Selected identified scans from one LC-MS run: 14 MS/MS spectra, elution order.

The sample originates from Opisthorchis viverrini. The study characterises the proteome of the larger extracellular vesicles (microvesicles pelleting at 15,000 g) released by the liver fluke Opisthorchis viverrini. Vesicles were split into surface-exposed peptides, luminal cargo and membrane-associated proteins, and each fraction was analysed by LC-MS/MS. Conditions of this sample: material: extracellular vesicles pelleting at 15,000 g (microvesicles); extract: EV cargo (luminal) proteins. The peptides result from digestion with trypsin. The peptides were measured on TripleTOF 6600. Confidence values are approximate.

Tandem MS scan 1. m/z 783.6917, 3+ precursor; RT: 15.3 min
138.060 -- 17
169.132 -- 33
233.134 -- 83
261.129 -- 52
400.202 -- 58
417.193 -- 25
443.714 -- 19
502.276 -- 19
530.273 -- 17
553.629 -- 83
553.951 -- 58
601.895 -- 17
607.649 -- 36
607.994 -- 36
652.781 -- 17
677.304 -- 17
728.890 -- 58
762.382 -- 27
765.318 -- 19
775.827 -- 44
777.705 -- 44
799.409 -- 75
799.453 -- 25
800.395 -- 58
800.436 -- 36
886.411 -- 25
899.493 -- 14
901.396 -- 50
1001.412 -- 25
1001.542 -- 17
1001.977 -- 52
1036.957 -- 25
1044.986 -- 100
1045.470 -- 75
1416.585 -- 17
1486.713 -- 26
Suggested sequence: M(ox)LSSIEQKDGDENSPEAQAQR
Posterior probability: 0.90
PTMs: oxidation on M1; Calculated mass: 2348.0550 Da; Backbone bonds with an ion: 7 of 20; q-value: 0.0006
Explained peaks: 502.276 y4 | 799.409 y7 | 400.202 y7(2+) | 443.714 y8(2+) | 1416.585 y13 | 901.396 y16(2+) | 1044.986 y19(2+) | 261.129 b2 | 677.304 b6 | 775.827 b14(2+) | 530.273 b5-H2O | 233.134 a2 | 417.193 int SSIE

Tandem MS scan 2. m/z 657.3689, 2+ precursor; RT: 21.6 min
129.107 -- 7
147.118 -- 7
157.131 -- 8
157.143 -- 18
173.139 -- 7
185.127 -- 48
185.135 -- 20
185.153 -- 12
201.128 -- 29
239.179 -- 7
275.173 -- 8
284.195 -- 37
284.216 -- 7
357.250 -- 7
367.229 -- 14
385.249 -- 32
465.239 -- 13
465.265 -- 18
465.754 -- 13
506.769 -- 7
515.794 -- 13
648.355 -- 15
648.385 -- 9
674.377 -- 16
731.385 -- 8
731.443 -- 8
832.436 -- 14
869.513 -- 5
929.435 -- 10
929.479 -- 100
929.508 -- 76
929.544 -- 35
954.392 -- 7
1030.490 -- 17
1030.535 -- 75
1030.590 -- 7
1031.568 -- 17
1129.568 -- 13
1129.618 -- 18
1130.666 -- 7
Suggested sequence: ALVTPTGPTSEIK
Posterior probability: 0.99
PTMs: none; Calculated mass: 1312.7238 Da; Backbone bonds with an ion: 6 of 12; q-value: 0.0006
Explained peaks: 674.377 y6 | 731.385 y7 | 832.436 y8 | 929.508 y9 | 465.239 y9(2+) | 1030.535 y10 | 1129.618 y11 | 185.127 b2 | 284.195 b3 | 385.249 b4 | 506.769 y10-H2O(2+) | 367.229 b4-H2O | 157.131 a2 | 357.250 a4 | 648.355 parent-H2O(2+)

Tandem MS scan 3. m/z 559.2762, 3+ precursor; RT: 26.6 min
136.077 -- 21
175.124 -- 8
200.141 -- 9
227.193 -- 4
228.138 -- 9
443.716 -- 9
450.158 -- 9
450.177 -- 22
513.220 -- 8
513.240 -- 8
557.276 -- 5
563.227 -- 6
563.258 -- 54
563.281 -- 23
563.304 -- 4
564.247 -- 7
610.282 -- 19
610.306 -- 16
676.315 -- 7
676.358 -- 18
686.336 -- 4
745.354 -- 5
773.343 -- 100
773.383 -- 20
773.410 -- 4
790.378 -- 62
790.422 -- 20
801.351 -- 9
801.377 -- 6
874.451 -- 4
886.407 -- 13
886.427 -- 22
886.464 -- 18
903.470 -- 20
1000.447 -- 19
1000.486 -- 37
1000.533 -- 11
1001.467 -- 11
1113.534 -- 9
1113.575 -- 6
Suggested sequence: KGDPDPYINILC(cam)DR
Posterior probability: 0.99
PTMs: carbamidomethylation on C12; Calculated mass: 1674.8036 Da; Backbone bonds with an ion: 7 of 13; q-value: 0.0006
Explained peaks: 450.177 y3 | 563.258 y4 | 790.378 y6 | 903.470 y7 | 513.240 b5 | 610.282 b6 | 773.343 b7 | 886.427 b8 | 443.716 b8(2+) | 1000.486 b9 | 1113.575 b10 | 557.276 b10(2+) | 745.354 a7 | 136.077 imm Y

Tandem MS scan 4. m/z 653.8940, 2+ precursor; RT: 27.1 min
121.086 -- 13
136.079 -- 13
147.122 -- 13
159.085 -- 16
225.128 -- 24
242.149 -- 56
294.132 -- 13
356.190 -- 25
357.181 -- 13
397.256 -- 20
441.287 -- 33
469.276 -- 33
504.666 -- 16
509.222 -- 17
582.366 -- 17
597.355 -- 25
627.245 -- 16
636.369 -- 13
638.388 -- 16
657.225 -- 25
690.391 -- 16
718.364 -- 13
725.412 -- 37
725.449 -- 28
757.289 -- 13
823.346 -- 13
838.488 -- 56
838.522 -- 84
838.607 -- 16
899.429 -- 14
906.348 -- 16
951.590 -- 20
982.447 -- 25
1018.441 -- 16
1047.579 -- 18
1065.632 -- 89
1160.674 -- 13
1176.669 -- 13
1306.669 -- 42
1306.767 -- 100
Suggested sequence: IQNIISQLHIK
Posterior probability: 0.99
PTMs: none; Calculated mass: 1305.7769 Da; Backbone bonds with an ion: 9 of 10; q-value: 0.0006
Explained peaks: 397.256 y3 | 638.388 y5 | 838.522 y7 | 951.590 y8 | 1065.632 y9 | 597.355 y10(2+) | 242.149 b2 | 356.190 b3 | 469.276 b4 | 582.366 b5 | 1047.579 b9 | 1160.674 b10 | 1176.669 y10-NH3

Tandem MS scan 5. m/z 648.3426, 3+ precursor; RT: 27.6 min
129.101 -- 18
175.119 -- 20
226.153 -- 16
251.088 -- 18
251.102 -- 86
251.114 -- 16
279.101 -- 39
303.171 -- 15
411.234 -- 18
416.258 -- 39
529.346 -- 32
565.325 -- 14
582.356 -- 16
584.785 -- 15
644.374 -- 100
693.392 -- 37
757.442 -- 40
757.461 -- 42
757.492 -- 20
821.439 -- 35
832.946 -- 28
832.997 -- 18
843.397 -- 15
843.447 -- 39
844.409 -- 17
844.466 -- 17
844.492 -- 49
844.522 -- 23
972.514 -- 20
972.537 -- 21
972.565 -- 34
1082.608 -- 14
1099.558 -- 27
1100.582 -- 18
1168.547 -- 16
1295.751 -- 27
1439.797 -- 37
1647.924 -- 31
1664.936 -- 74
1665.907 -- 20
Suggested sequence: DYPKPEIQQSIDLIQR
Posterior probability: 0.99
PTMs: none; Calculated mass: 1942.0160 Da; Backbone bonds with an ion: 9 of 15; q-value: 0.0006
Explained peaks: 175.119 y1 | 416.258 y3 | 529.346 y4 | 644.374 y5 | 757.461 y6 | 844.492 y7 | 972.537 y8 | 1439.797 y12 | 1664.936 y14 | 279.101 b2 | 1099.558 b9 | 1082.608 y9-H2O | 1647.924 y14-NH3 | 1168.547 b10-H2O | 584.785 b10-H2O(2+) | 251.102 a2 | 693.392 int PKPEIQ

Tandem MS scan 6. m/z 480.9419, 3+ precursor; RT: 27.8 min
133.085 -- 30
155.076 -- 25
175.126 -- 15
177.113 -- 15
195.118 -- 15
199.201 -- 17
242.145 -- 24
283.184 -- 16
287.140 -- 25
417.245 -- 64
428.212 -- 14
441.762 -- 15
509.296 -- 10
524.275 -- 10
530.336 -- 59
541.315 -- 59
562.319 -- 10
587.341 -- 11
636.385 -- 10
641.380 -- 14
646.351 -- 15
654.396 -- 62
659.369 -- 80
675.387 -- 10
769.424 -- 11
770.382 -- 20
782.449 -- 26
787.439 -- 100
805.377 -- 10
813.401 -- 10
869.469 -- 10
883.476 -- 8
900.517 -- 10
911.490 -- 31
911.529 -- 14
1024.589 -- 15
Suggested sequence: KNNAILQELIER
Posterior probability: 0.90
PTMs: none; Calculated mass: 1439.8096 Da; Backbone bonds with an ion: 5 of 11; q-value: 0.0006
Explained peaks: 417.245 y3 | 530.336 y4 | 659.369 y5 | 787.439 y6 | 900.517 y7 | 541.315 b5 | 654.396 b6 | 782.449 b7 | 911.490 b8 | 1024.589 b9 | 287.140 y2-NH3 | 769.424 y6-H2O | 883.476 y7-NH3 | 441.762 y7-H2O(2+) | 524.275 b5-NH3 | 636.385 b6-H2O

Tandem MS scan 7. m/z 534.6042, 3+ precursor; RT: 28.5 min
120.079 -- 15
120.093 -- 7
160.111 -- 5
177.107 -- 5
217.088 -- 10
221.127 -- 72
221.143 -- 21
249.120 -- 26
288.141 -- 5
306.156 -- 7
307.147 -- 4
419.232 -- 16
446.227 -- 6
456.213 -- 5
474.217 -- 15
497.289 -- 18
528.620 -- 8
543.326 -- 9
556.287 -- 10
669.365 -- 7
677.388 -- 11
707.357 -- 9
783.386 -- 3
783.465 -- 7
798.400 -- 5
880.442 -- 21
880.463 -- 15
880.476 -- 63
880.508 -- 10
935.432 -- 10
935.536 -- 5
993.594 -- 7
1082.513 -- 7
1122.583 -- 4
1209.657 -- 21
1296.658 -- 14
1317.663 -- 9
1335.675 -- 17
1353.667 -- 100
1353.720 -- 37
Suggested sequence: TFGSSELPNLHFPR
Posterior probability: 0.90
PTMs: none; Calculated mass: 1600.7998 Da; Backbone bonds with an ion: 9 of 13; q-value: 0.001
Explained peaks: 419.232 y3 | 556.287 y4 | 669.365 y5 | 880.476 y7 | 497.289 y8(2+) | 1122.583 y9 | 1209.657 y10 | 1296.658 y11 | 1353.667 y12 | 249.120 b2 | 1335.675 y12-H2O | 221.127 a2 | 120.079 imm F

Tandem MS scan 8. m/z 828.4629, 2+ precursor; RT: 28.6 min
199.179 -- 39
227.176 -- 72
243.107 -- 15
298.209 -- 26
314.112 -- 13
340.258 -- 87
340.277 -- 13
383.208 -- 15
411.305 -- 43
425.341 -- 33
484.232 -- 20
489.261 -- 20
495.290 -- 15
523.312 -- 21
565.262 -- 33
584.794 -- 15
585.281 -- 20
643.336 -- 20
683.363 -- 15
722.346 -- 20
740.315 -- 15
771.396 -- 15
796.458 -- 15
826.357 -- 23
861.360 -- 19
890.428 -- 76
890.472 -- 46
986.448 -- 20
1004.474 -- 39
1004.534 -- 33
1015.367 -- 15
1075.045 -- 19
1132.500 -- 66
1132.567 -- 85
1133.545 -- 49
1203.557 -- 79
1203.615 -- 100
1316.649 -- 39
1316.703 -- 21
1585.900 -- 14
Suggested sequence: LLLIAGANPDITSETK
Posterior probability: 0.90
PTMs: none; Calculated mass: 1654.9142 Da; Backbone bonds with an ion: 4 of 15; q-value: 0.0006
Explained peaks: 1004.474 y9 | 1132.567 y11 | 1316.649 y13 | 227.176 b2 | 340.258 b3 | 199.179 a2 | 243.107 int GAN | 298.209 int LIA

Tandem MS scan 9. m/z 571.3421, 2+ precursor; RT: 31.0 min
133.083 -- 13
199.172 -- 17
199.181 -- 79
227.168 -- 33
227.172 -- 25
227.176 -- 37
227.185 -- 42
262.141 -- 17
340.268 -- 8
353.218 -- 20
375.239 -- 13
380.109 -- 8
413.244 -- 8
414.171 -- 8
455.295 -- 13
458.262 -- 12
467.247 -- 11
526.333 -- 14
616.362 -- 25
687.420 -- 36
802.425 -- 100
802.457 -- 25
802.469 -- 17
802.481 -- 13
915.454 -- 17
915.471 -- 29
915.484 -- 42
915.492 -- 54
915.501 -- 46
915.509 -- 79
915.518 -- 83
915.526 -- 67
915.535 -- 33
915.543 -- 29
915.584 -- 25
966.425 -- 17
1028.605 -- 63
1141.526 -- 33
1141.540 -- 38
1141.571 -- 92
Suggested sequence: LLLDAIQLDK
Posterior probability: 0.99
PTMs: none; Calculated mass: 1140.6754 Da; Backbone bonds with an ion: 6 of 9; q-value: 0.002
Explained peaks: 262.141 y2 | 616.362 y5 | 802.425 y7 | 915.518 y8 | 458.262 y8(2+) | 1028.605 y9 | 227.176 b2 | 455.295 b4 | 526.333 b5 | 199.181 a2 | 413.244 int LLDA

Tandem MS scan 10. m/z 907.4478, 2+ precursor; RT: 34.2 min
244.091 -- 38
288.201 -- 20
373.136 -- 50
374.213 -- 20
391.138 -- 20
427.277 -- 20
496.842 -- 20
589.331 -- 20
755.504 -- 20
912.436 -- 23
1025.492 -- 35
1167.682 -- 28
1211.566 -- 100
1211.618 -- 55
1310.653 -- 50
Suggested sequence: ENFLVWINEEDHIR
Posterior probability: 0.90
PTMs: none; Calculated mass: 1812.8795 Da; Backbone bonds with an ion: 5 of 13; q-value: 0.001
Explained peaks: 288.201 y2 | 1025.492 y8 | 1211.566 y9 | 1310.653 y10 | 244.091 b2

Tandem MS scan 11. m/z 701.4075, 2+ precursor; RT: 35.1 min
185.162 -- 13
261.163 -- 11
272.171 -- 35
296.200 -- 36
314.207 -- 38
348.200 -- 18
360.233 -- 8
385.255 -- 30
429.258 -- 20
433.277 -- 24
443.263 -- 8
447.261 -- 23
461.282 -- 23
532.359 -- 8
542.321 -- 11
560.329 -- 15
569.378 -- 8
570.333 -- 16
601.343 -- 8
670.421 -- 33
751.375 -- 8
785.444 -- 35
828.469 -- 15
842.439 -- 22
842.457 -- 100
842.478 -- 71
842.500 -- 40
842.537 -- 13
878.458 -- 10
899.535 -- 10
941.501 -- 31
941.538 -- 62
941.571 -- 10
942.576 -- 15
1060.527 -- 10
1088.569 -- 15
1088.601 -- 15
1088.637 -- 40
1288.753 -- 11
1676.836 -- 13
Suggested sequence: LSLFVGDTALLPR
Posterior probability: 0.99
PTMs: none; Calculated mass: 1400.8028 Da; Backbone bonds with an ion: 9 of 12; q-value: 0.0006
Explained peaks: 272.171 y2 | 385.255 y3 | 569.378 y5 | 670.421 y6 | 785.444 y7 | 842.478 y8 | 941.538 y9 | 1088.601 y10 | 601.343 y11(2+) | 314.207 b3 | 461.282 b4 | 296.200 b3-H2O | 443.263 b4-H2O | 433.277 a4 | 447.261 int SLFV

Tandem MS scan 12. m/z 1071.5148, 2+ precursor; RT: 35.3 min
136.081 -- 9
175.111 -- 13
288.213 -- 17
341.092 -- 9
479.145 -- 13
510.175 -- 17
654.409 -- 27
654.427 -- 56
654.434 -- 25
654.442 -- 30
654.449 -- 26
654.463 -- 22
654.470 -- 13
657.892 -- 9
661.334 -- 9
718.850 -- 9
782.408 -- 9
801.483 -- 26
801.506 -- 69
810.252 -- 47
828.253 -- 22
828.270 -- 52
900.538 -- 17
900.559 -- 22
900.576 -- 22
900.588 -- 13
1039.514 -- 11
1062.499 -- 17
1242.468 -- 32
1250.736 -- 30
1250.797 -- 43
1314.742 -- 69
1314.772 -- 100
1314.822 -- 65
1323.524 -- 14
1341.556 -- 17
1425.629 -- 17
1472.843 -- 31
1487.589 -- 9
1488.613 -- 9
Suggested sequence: YGEC(cam)C(cam)GTPM(ox)GIVFPGLVLR
Posterior probability: 0.90
PTMs: carbamidomethylation on C4, carbamidomethylation on C5 and oxidation on M9; Calculated mass: 2141.0108 Da; Backbone bonds with an ion: 6 of 18; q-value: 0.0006
Explained peaks: 654.427 y6 | 801.506 y7 | 900.576 y8 | 1314.772 y12 | 657.892 y12(2+) | 1472.843 y14 | 510.175 b4 | 828.270 b7 | 1242.468 b11 | 1341.556 b12 | 1488.613 b13 | 810.252 b7-H2O | 1323.524 b12-H2O | 479.145 int C(cam)C(cam)GT

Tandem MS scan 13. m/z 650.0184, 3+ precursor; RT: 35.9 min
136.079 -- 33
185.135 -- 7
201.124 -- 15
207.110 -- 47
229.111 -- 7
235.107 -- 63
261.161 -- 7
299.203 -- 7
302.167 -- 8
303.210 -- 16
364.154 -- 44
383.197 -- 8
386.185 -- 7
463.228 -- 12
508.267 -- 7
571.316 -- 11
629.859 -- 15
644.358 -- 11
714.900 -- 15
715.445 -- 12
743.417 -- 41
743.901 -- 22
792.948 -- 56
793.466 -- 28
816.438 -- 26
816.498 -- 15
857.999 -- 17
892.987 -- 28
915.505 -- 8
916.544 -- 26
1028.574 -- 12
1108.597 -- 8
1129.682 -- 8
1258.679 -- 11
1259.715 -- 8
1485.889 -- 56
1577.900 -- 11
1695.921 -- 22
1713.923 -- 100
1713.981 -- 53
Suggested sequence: YAEVGGIETIVEVLGDKR
Posterior probability: 0.90
PTMs: none; Calculated mass: 1947.0313 Da; Backbone bonds with an ion: 7 of 17; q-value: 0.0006
Explained peaks: 303.210 y2 | 1258.679 y11 | 629.859 y11(2+) | 714.900 y13(2+) | 743.417 y14(2+) | 792.948 y15(2+) | 1713.923 y16 | 892.987 y17(2+) | 235.107 b2 | 364.154 b3 | 571.316 y5-NH3 | 1695.921 y16-H2O | 207.110 a2

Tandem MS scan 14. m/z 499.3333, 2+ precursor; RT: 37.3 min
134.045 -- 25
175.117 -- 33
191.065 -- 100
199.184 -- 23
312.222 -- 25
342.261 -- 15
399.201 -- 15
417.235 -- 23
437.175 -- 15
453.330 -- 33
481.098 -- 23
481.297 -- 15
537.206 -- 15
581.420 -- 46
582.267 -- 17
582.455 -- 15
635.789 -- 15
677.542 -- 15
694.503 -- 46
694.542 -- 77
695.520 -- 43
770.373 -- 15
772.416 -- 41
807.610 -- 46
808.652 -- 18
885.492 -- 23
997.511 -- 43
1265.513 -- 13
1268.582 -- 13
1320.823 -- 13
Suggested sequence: KLLLILLGD
Posterior probability: 0.90
PTMs: none; Calculated mass: 996.6583 Da; Backbone bonds with an ion: 3 of 8; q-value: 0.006
Explained peaks: 134.045 y1 | 191.065 y2 | 417.235 y4 | 807.610 b7